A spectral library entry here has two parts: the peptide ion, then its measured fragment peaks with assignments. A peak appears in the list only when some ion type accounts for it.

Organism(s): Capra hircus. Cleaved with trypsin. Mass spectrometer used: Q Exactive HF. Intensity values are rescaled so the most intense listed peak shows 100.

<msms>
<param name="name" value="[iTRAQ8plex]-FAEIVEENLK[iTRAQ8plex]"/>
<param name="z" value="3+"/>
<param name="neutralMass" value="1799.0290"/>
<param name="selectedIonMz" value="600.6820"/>
<mz_values>652.357 765.437 451.315 452.277 102.055 523.313 624.366 564.395 864.514 305.212</mz_values>
<intensity_values>100 49 43 32 29 27 18 15 13 13</intensity_values>
<ann>"b3" "b4" "y1" "b1" "E immonium" "b2" "a3" "y2" "b5" "tag ion"</ann>
</msms>
Posterior probability: 99%